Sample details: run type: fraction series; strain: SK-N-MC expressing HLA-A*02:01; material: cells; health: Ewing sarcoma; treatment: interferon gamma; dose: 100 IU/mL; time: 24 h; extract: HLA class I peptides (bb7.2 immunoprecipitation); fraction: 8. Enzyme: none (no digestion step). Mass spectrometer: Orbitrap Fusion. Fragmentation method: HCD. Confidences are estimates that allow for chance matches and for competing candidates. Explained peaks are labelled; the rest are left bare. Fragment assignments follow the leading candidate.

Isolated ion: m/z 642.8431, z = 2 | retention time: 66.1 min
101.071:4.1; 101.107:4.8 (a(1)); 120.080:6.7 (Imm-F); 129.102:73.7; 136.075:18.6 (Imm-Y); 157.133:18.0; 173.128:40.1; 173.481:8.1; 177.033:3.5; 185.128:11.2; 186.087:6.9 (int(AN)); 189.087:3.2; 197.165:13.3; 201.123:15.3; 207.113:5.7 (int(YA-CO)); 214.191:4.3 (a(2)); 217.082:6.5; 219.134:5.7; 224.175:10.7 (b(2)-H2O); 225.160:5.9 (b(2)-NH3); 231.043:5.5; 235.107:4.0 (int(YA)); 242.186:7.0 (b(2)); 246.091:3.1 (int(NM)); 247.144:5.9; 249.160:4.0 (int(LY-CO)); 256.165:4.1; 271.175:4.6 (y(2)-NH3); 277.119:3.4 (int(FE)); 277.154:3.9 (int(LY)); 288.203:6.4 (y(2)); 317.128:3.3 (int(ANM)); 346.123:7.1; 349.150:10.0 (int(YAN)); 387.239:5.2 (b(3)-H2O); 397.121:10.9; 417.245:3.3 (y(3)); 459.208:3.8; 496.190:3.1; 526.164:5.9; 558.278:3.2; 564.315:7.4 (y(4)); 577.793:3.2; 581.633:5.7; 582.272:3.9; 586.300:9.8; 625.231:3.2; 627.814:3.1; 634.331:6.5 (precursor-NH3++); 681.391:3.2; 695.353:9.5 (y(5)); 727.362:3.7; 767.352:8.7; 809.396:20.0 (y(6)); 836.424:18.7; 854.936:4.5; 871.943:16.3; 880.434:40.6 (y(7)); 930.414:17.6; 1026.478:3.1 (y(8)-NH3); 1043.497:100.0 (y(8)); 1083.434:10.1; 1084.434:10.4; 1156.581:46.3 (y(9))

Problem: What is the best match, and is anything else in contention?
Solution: KLYANMFERL
Estimated probability: 0.99
Other contenders: nothing close